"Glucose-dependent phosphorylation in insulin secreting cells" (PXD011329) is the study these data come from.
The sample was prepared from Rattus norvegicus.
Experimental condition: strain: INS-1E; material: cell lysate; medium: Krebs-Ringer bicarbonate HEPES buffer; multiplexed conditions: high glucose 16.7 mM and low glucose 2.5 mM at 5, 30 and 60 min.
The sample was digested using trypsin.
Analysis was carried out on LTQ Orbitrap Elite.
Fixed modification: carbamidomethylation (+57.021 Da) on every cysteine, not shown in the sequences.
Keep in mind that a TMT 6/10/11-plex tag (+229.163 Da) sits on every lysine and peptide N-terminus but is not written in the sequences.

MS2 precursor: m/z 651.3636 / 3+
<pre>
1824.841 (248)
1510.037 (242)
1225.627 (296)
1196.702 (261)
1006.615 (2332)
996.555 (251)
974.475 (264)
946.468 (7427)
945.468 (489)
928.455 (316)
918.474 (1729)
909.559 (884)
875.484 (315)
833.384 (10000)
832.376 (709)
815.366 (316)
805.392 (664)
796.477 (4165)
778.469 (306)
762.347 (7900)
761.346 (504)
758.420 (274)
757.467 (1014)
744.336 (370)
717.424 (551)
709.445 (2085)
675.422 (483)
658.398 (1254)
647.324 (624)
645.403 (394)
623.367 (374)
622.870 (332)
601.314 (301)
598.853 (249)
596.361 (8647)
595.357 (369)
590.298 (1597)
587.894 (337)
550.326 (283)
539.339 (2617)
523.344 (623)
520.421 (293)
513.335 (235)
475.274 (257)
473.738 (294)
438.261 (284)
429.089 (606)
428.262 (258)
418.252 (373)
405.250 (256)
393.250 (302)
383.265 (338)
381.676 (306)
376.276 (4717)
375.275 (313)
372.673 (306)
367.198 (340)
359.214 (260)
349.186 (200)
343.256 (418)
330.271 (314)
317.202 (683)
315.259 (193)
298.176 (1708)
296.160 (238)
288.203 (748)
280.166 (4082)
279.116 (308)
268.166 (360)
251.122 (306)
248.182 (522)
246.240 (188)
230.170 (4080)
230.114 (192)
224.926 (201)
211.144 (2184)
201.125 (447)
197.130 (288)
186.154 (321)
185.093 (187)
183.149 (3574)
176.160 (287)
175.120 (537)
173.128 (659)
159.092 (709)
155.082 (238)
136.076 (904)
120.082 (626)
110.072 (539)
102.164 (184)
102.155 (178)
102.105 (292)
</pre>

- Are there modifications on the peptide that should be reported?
  No modification to report.

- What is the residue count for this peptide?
  Its length is 15 residues.

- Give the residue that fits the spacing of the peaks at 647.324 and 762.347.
  Gap of 115.023 observed, consistent with residue mass 115.027 for aspartate (D).

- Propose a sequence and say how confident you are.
  1. STGDGDALPLSLGYK (99%)

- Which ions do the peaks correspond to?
  376.276: y(1); 539.339: y(2); 596.361: y(3); 709.445: y(4); 796.477: y(5); 909.559: y(6); 1006.615: y(7); 317.202: b(1); 418.252: b(2); 475.274: b(3); 590.298: b(4); 647.324: b(5); 762.347: b(6); 833.384: b(7); 946.468: b(8); 778.469: y(5)-H2O; 744.336: b(6)-H2O; 815.366: b(7)-H2O; 928.455: b(8)-H2O; 1225.627: b(11)-H2O; 805.392: a(7); 918.474: a(8); 173.128: internal LS-CO; 183.149: internal LP-CO; 201.125: internal LS; 211.144: internal LP; 280.166: internal PLS-H2O; 298.176: internal PLS; 136.076: imm Y; 230.170: tag ion

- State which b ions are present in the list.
  b1, b2, b3, b4, b5, b6, b7 and b8.

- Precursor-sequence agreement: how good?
  From the calculated m/z, 651.3629, an error of +1.1 ppm follows.